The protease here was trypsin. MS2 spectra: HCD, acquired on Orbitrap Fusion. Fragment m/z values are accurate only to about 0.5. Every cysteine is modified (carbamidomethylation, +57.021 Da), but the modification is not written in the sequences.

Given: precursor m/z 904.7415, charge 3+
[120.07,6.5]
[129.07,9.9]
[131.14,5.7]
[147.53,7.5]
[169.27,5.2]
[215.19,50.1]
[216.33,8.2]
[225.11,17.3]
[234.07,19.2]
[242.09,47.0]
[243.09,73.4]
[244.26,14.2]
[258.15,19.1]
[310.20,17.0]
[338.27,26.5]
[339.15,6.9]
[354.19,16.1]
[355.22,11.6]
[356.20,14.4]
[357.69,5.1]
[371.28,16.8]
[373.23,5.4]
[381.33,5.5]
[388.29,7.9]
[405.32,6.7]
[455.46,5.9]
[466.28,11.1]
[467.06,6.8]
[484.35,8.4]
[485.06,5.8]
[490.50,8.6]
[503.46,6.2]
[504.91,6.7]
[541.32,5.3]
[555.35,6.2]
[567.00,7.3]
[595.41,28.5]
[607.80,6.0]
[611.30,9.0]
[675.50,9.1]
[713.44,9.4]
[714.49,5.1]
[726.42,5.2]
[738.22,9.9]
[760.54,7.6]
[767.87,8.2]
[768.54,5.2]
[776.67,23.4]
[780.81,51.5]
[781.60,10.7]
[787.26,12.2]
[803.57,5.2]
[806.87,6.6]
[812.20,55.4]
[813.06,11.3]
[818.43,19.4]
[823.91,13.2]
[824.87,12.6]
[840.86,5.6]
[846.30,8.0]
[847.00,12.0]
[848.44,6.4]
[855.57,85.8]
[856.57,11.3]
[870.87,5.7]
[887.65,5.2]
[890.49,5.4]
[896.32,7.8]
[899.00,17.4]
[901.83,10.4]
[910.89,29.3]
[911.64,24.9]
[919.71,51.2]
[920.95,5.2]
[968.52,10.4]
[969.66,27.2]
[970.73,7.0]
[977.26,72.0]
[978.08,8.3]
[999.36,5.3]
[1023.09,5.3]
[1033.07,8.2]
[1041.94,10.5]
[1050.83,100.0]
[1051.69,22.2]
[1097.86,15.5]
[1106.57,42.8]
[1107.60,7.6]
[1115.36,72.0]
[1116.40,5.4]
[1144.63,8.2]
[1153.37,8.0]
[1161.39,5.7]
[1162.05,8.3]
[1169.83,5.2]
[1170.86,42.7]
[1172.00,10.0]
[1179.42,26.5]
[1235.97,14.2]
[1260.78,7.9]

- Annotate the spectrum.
    120.07 imm. F
  129.07 y1-18
  215.19 a2
  225.11 b2-18
  234.07 y2
  243.09 b2
  338.27 b3-18
  356.20 b3
  381.33 y3
  466.28 b4-18
  484.35 b4
  675.50 y12(2+)
  726.42 y7-17
  760.54 b6
  776.67 y14(2+)
  812.20 y15(2+)
  855.57 y16(2+)
  899.00 precursor-18(3+)
  919.71 y17(2+)
  969.66 y9
  970.73 y9 iso1
  977.26 y18(2+)
  1050.83 y19(2+)
  1106.57 y10
  1107.60 y10 iso1
  1115.36 y20(2+)
  1161.39 b10
  1179.42 y21(2+)
  1235.97 y22(2+)

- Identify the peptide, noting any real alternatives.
  ELLQEFDQSASDENHPESAGFFSK
Reliability: 0.99
Next best: none in contention

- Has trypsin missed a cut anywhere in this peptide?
  No, none.